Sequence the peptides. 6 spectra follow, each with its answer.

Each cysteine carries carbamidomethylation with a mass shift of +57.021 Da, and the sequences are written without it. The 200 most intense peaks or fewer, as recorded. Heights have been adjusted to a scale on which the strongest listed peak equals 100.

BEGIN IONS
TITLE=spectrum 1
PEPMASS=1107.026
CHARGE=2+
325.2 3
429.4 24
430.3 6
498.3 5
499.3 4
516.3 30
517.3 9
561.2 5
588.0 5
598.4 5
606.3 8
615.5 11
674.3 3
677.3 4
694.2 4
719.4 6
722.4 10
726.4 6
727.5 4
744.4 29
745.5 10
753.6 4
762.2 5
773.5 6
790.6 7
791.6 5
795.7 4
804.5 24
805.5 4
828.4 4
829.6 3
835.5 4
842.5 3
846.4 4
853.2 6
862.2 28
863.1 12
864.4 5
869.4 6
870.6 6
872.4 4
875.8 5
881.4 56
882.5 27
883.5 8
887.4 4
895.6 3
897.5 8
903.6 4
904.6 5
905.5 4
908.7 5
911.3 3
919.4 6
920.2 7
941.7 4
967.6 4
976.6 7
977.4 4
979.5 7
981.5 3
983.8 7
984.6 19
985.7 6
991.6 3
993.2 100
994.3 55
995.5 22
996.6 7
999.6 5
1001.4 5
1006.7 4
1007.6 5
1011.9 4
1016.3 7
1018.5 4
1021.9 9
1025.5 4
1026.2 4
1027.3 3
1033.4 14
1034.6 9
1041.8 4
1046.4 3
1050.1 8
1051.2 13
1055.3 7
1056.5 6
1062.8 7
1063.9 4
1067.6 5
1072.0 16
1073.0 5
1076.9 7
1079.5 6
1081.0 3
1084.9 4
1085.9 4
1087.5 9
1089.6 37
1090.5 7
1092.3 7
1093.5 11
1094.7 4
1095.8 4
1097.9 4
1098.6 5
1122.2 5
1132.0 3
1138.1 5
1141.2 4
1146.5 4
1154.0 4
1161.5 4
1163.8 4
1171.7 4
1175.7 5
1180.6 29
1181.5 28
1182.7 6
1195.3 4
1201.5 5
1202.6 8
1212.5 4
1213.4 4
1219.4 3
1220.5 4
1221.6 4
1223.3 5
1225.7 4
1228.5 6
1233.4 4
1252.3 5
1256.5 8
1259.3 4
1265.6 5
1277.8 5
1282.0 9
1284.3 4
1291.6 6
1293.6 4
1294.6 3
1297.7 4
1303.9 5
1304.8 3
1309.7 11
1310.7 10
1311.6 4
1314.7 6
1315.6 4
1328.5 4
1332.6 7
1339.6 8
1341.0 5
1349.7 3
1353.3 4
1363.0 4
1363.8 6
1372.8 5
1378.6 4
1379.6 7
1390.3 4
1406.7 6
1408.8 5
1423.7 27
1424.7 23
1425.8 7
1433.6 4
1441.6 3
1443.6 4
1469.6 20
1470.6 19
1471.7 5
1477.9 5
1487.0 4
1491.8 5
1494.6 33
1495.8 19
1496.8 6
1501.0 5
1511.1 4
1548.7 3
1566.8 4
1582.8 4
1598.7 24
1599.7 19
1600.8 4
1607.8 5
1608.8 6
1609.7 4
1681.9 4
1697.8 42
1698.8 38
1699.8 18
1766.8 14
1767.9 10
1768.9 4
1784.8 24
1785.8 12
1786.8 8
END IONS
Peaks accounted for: y(4)+ = 429.4 | y(5)+ = 516.3 | y(6)+ = 615.5 | y(7)+ = 744.4 | y(8)+ = 881.4 | y(10)+ = 1180.6 | y(11)+ = 1309.7 | y(12)+ = 1423.7 | y(13)+ = 1494.6 | y(14)+ = 1607.8 | y(14)++ = 804.5 | y(15)++ = 862.2 | y(17)++ = 993.2 | b(5)+ = 606.3 | b(6)+ = 719.4 | b(9)+ = 1033.4 | b(10)+ = 1219.4 | b(11)+ = 1332.6 | b(12)+ = 1469.6 | b(13)+ = 1598.7 | b(14)+ = 1697.8 | b(15)+ = 1784.8 | y(11)-H2O+ = 1291.6 | b(8)-NH3+ = 887.4 | b(10)-H2O+ = 1201.5 | b(15)-H2O+ = 1766.8 | y(4)+ isotope = 430.3 | y(5)+ isotope = 517.3 | y(7)+ isotope = 745.5 | y(8)+ isotope = 882.5 | b(9)+ isotope = 1034.6 | y(11)+ isotope = 1310.7 | y(12)+ isotope = 1424.7 | b(12)+ isotope = 1470.6 | y(13)+ isotope = 1495.8 | b(13)+ isotope = 1599.7 | y(14)+ isotope = 1608.8 | b(14)+ isotope = 1698.8 | b(15)-H2O+ isotope = 1767.9 | b(15)+ isotope = 1785.8
Call: LDFDDLANEWLHEVSPNAK
Chance of being right: 0.99
Alternatives: n/a
Order taken from the database: L1-D2, F3-D4, P16-K19

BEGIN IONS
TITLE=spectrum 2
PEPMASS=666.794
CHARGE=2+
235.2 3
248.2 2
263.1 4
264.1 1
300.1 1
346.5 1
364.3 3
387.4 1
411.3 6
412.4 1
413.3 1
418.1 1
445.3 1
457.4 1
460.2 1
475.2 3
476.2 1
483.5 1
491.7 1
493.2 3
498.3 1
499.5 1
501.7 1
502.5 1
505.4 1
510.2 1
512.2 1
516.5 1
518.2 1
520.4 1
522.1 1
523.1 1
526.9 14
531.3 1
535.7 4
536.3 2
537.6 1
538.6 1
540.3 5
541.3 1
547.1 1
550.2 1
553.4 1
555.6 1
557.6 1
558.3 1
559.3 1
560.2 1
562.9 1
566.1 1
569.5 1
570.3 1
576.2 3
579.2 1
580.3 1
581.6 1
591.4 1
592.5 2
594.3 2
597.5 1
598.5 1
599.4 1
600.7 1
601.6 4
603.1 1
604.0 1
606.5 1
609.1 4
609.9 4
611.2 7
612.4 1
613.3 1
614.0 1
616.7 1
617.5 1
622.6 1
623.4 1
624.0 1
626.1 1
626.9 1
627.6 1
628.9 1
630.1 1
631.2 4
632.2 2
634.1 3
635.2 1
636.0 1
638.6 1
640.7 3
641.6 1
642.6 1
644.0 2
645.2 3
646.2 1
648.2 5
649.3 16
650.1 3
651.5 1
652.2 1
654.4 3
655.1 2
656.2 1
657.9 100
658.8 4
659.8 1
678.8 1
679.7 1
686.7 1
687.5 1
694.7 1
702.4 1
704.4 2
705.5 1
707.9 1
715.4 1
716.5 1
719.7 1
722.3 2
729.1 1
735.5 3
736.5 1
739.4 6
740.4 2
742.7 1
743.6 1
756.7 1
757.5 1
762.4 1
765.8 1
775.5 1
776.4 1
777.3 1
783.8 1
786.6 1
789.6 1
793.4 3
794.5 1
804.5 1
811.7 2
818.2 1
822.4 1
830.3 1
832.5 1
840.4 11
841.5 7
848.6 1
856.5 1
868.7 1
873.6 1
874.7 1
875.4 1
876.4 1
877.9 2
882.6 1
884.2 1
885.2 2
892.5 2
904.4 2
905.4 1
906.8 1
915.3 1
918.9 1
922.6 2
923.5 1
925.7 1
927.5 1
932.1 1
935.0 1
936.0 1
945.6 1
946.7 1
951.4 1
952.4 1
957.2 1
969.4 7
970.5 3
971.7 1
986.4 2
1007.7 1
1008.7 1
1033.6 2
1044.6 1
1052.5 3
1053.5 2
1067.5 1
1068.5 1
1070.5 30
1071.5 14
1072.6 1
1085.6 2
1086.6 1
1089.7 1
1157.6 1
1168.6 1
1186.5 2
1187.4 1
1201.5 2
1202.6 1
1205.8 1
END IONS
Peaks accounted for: y(3)+ = 411.3 | y(4)+ = 540.3 | y(6)+ = 739.4 | y(7)+ = 840.4 | y(8)+ = 969.4 | y(9)+ = 1070.5 | b(2)+ = 263.1 | b(3)+ = 364.3 | b(4)+ = 493.2 | b(7)+ = 793.4 | b(9)+ = 1085.6 | y(9)-H2O+ = 1052.5 | y(9)-H2O++ = 526.9 | b(4)-H2O+ = 475.2 | b(5)-H2O+ = 576.2 | b(8)-H2O+ = 904.4 | a(2)+ = 235.2 | precursor-H2O++ = 657.9 | y(3)+ isotope = 412.4 | b(4)-H2O+ isotope = 476.2 | y(4)+ isotope = 541.3 | y(6)+ isotope = 740.4 | b(7)+ isotope = 794.5 | y(7)+ isotope = 841.5 | b(8)-H2O+ isotope = 905.4 | y(8)+ isotope = 970.5 | y(9)-H2O+ isotope = 1053.5 | y(9)+ isotope = 1071.5 | b(9)+ isotope = 1086.6
Call: MMTETQAEYTK
Chance of being right: 0.99
Alternatives: n/a
Order taken from the database: Q6-A7, T10-K11

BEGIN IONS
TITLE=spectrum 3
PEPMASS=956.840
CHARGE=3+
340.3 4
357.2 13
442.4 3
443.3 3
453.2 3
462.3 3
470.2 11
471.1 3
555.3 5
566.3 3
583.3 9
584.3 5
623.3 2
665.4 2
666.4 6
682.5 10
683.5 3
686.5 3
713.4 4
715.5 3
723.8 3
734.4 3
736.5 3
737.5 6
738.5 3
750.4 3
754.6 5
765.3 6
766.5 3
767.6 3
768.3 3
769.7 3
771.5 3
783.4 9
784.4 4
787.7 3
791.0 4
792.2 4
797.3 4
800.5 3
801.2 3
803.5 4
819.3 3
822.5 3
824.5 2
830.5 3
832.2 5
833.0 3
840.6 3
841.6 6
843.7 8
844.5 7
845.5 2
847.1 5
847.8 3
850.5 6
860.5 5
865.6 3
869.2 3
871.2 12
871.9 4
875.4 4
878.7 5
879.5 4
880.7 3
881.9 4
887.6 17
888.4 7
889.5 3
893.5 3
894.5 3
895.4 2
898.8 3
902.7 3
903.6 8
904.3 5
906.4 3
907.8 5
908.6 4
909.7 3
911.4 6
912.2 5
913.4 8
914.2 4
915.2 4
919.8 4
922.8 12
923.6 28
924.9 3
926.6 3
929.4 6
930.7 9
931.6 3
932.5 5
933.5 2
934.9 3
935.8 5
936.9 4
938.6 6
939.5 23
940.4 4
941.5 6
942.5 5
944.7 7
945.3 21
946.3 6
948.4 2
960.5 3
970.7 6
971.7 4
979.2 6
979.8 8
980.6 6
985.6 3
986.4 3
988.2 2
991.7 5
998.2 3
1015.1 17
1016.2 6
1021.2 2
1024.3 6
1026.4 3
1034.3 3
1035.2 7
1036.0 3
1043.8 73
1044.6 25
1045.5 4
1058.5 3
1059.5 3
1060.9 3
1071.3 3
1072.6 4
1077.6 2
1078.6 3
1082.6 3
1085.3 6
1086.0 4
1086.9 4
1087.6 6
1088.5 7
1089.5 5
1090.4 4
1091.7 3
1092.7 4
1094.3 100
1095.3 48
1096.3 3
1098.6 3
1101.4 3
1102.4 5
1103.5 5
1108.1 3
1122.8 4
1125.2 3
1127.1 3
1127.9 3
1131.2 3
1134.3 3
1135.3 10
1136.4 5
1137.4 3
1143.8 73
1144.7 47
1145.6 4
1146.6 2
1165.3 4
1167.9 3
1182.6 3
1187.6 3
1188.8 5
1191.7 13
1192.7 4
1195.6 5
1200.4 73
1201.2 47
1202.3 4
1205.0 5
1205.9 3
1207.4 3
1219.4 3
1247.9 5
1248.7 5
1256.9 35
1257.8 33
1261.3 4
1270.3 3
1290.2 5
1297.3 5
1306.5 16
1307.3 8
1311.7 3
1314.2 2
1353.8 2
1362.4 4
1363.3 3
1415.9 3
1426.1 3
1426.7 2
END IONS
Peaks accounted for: y(4)+ = 462.3 | y(6)+ = 666.4 | y(7)+ = 737.5 | y(8)+ = 850.5 | y(11)+ = 1187.6 | y(15)++ = 843.7 | y(16)++ = 887.6 | y(17)++ = 922.8 | y(19)++ = 1015.1 | y(20)++ = 1043.8 | y(21)++ = 1094.3 | y(22)++ = 1143.8 | y(23)++ = 1200.4 | y(24)++ = 1256.9 | y(25)++ = 1306.5 | y(25)+++ = 871.2 | b(3)+ = 357.2 | b(4)+ = 470.2 | b(5)+ = 583.3 | b(6)+ = 682.5 | b(7)+ = 783.4 | b(4)+ isotope = 471.1 | b(6)+ isotope = 683.5 | y(7)+ isotope = 738.5 | b(7)+ isotope = 784.4
Call: CPVLLVTGALASFNHTVHTLAGFMLAK
Chance of being right: 0.90
Alternatives: n/a
Order taken from the database: C1-P2, A9-L10, F13-T16, V17-T19, G22-F23, M24-K27

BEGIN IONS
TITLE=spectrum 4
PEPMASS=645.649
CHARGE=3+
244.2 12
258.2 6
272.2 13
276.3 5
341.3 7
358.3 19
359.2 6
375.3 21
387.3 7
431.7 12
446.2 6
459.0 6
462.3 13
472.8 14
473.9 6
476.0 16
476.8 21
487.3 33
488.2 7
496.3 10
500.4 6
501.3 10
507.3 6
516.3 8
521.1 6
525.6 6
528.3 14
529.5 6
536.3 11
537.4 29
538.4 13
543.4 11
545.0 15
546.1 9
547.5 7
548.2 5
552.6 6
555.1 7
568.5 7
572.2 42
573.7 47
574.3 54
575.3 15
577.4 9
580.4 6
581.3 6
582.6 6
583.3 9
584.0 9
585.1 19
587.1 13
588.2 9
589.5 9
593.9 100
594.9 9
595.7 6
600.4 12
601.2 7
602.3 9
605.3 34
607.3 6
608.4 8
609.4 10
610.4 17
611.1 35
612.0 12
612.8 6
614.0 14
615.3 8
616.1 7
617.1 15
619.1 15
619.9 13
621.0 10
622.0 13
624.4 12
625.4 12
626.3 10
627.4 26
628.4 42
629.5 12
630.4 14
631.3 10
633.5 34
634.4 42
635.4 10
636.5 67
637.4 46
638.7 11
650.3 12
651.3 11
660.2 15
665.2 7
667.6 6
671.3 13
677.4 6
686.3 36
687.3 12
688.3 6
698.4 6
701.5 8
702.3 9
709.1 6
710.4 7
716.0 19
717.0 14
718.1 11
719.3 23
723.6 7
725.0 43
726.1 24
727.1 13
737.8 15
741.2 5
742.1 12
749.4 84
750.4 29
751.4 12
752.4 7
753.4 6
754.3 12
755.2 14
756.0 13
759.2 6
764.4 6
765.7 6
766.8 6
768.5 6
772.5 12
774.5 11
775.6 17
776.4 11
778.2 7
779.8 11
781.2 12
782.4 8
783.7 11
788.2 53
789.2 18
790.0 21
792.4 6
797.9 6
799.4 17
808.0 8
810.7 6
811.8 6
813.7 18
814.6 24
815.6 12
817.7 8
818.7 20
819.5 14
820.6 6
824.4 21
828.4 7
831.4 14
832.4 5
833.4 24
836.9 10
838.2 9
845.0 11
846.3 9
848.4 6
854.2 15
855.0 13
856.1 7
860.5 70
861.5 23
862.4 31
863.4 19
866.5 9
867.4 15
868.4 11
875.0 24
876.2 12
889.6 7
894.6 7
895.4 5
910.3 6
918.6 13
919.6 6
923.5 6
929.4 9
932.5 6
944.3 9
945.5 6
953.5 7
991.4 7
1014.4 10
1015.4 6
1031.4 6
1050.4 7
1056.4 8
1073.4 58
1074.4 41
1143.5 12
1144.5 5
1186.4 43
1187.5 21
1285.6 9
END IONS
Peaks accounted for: y(4)+ = 487.3 | y(5)+ = 650.3 | y(6)+ = 749.4 | y(7)+ = 862.4 | y(8)+ = 991.4 | y(8)++ = 496.3 | b(6)+ = 602.3 | b(8)+ = 831.4 | b(9)+ = 944.3 | b(9)++ = 472.8 | b(10)+ = 1073.4 | b(10)++ = 537.4 | b(11)+ = 1186.4 | b(11)++ = 593.9 | b(12)+ = 1285.6 | b(13)++ = 725.0 | b(15)++ = 846.3 | b(12)-H2O++ = 634.4 | y(2)+ or y(4)++ = 244.2 | y(4)+ isotope = 488.2 | y(6)+ isotope = 750.4 | b(8)+ isotope = 832.4 | y(7)+ isotope = 863.4 | b(9)+ isotope = 945.5 | b(10)+ isotope = 1074.4 | b(11)+ isotope = 1187.5
Call: LNSADTDNLEIVYENPK
Chance of being right: 0.99
Alternatives: n/a
Order taken from the database: L1-T6, D7-N8, E14-N15, P16-K17

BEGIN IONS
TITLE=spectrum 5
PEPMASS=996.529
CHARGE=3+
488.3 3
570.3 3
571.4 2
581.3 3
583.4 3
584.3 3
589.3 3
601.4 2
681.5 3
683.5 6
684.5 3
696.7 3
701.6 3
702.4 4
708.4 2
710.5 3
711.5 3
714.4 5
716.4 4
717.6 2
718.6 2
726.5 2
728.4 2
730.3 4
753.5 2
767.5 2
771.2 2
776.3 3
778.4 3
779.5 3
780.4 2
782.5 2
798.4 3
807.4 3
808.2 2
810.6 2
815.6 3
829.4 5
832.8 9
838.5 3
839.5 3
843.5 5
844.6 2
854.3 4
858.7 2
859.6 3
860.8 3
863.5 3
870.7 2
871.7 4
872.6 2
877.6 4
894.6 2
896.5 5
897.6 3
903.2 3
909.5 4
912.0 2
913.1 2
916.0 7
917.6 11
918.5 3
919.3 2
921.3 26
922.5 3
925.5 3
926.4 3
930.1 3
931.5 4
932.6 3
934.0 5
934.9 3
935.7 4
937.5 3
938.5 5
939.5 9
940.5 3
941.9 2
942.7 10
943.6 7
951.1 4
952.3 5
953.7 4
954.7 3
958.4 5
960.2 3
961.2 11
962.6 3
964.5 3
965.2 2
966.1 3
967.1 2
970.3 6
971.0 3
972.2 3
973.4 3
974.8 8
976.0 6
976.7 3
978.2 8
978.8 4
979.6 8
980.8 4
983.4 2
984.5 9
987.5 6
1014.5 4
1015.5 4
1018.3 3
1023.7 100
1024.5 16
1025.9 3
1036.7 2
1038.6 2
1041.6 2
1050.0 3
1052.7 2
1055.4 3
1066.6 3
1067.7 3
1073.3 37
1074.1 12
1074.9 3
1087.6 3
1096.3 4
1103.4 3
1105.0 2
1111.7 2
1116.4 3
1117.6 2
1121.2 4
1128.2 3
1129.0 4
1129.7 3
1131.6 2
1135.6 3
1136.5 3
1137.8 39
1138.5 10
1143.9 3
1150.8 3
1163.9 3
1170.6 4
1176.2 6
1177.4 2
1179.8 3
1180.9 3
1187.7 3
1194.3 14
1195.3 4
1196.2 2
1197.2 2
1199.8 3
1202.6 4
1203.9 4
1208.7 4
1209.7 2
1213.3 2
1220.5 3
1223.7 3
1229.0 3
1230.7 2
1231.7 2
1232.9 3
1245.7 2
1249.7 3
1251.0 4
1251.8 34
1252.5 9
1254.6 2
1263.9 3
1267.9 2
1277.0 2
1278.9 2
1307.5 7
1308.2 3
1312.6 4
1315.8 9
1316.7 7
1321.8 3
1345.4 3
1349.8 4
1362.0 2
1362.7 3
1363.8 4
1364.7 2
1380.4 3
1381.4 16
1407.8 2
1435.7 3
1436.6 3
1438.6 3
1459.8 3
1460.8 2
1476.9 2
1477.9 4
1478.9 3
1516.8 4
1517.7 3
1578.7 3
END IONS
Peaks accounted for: y(6)+ = 683.5 | y(9)+ = 1041.6 | y(17)++ = 917.6 | y(18)++ = 974.8 | y(19)++ = 1023.7 | y(20)++ = 1073.3 | y(21)++ = 1137.8 | y(22)++ = 1194.3 | y(23)++ = 1251.8 | y(24)++ = 1315.8 | y(25)++ = 1381.4 | y(25)+++ = 921.3 | b(5)+ = 601.4 | b(6)+ = 714.4 | b(7)+ = 843.5 | b(8)+ = 942.7 | y(15)++ or b(16)-H2O++ = 832.8 | y(6)+ isotope = 684.5 | b(7)+ isotope = 844.6 | b(8)+ isotope = 943.6
Call: LIMQDLEVPDGLTSLGYTKDDIPNLVK
Chance of being right: 0.90
Alternatives: n/a
Order taken from the database: G11-T18, K19-D21, I22-K27

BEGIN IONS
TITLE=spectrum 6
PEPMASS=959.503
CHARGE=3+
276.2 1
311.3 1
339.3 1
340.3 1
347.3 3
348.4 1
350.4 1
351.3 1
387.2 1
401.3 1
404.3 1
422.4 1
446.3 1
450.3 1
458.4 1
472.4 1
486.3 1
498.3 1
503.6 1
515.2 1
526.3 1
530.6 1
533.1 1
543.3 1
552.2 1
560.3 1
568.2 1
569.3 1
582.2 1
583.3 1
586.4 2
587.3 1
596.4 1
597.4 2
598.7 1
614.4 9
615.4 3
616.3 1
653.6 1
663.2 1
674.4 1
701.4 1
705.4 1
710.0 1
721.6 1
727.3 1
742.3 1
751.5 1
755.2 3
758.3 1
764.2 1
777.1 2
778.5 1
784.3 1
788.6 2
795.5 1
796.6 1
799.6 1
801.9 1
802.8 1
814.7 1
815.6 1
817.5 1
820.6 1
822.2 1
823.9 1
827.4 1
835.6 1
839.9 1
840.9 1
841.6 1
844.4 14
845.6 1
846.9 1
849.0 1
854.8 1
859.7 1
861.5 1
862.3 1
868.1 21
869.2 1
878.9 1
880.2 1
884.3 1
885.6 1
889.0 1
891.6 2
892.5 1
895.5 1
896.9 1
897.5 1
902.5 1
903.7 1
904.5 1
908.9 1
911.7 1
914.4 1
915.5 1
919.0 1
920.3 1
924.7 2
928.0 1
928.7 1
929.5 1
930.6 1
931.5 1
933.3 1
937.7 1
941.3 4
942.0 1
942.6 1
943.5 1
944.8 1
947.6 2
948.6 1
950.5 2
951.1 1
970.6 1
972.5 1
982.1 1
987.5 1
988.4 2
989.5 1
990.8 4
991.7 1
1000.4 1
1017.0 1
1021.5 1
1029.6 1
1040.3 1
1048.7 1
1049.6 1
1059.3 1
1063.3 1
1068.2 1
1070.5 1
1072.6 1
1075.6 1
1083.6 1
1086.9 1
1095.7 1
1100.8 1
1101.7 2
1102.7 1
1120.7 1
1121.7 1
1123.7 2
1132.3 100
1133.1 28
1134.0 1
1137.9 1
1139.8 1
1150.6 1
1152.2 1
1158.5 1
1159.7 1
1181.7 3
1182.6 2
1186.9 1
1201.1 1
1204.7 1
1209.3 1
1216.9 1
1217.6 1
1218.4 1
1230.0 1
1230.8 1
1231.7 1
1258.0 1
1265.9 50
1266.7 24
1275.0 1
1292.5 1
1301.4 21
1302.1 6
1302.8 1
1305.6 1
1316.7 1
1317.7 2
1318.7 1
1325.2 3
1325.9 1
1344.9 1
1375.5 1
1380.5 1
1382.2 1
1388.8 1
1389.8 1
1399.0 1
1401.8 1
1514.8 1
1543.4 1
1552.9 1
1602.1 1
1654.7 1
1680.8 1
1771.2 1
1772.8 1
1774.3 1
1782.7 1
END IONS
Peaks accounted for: y(16)++ = 891.6 | y(17)++ = 941.3 | y(18)++ = 990.8 | y(21)++ = 1132.3 | y(22)++ = 1181.7 | y(22)+++ = 788.6 | y(24)++ = 1265.9 | y(24)+++ = 844.4 | y(25)++ = 1301.4 | y(25)+++ = 868.1 | b(3)+ = 347.3 | b(6)+ = 614.4 | b(6)+ isotope = 615.4
Call: FQAPAVPSVVVTPGAEYTDIELTGMRK
Chance of being right: 0.90
Alternatives: n/a
Order taken from the database: F1-Q2, P4-A5, P7-V9, T12-K27

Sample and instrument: The specimen is from Magallana gigas. The peptides come from proteins digested with trypsin. Fragments were measured at unit resolution, so match them within 0.5 m/z.